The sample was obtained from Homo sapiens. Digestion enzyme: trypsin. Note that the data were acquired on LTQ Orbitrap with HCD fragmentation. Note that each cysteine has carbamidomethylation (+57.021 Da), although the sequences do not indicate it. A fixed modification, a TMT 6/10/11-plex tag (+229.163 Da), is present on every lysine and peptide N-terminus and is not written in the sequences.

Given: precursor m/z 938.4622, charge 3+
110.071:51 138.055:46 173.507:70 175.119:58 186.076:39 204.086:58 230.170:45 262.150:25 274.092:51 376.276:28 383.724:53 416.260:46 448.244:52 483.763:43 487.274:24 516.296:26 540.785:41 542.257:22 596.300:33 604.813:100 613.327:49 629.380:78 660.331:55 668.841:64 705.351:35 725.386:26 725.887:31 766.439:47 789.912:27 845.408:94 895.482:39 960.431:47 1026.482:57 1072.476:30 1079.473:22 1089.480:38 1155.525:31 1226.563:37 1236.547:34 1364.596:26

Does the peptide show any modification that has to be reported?
Yes (deamidation on N15).

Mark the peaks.
ion	m/z
b9 2+	604.813
y7	845.408
b4	629.380
b10 2+	668.841
y1	175.119
y5	660.331
b5 2+	383.724
b6 2+	448.244
imm H	110.071
b5	766.439
y8	960.431
y3	416.260
cleaved tag	230.170
b7 2+	483.763
b8 2+	540.785
b6	895.482
y9	1089.480
y10	1236.547
b9-NH3 2+	596.300
b11 2+ isotope	725.887
b11 2+	725.386
b3	516.296
y11	1364.596

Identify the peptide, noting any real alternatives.
GTQLHEANQQLQFEN(+0.98)NAEDLQR
Certainty: very strong

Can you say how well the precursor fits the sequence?
We calculate m/z 938.4599, so the error is +2.4 ppm.